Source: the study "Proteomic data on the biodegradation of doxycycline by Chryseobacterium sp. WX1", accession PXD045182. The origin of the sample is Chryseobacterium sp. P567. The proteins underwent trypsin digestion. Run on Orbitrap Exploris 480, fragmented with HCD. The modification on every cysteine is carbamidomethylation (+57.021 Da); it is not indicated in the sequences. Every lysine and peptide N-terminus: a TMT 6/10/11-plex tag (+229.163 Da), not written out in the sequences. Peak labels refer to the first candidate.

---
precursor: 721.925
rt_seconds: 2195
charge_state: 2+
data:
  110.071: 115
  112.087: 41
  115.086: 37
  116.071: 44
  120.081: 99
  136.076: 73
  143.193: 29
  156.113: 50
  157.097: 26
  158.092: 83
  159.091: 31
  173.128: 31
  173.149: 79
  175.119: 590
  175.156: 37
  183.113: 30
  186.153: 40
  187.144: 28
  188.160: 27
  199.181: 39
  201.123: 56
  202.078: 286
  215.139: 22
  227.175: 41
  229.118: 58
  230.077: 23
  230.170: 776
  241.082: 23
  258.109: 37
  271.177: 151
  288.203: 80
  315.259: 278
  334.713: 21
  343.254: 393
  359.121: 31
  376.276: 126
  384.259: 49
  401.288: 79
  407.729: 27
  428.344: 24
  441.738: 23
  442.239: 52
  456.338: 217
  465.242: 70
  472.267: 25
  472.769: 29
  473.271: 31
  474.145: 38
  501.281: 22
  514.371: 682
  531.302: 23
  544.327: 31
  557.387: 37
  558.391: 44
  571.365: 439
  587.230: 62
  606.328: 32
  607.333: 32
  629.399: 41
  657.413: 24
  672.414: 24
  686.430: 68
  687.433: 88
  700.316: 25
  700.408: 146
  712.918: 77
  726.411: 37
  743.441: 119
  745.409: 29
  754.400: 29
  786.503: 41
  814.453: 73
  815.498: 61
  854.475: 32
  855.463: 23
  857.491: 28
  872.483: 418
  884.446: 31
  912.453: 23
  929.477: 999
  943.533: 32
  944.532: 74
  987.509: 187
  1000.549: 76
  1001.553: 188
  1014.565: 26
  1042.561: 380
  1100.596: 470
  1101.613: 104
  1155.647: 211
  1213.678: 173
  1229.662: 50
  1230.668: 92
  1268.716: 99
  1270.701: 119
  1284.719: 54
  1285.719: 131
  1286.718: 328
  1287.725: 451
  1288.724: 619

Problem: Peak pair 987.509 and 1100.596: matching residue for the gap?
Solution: A gap of 113.087 fits leucine or isoleucine (L/I), residue mass 113.084.

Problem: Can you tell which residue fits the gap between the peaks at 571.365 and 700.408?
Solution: Peak-to-peak difference 129.043; matches glutamate (E), residue mass 129.043.

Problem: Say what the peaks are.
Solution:
  175.119 y1 +R
  288.203 y2 +L
  401.288 y3 +I
  514.371 y4 +I
  629.399 y5 +D
  743.441 y6 +N
  872.483 y7 +E
  987.509 y8 +D
  1100.596 y9 +L
  343.254 b1 +I
  456.338 b2 +L
  571.365 b3 +D
  700.408 b4 +E
  814.453 b5 +N
  929.477 b6 +D
  1042.561 b7 +I
  1155.647 b8 +I
  158.092 y1-NH3
  271.177 y2-NH3
  384.259 y3-NH3
  726.411 y6-NH3
  854.475 y7-H2O
  855.463 y7-NH3
  912.453 b6-NH3
  315.259 a1
  428.344 a2
  672.414 a4
  1014.565 a7
  712.918 prec-H2O 2+
  199.181 int II-CO
  201.123 int LD-CO
  227.175 int II
  229.118 int LD
  230.077 int ND
  359.121 int DEN
  474.145 int DEND
  112.087 imm(R-NH3)
  230.170 intact tag

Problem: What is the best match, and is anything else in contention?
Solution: ILDENDIILR (secure, 99%)

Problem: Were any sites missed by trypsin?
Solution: There are none.

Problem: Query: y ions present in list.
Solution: y1, y2, y3, y4, y5, y6, y7, y8 and y9.

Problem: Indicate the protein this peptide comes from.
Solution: Glutathione-dependent formaldehyde dehydrogenase (EU348_10755, A0A411DMQ7, Chryseobacterium indologenes), residues 22 to 31.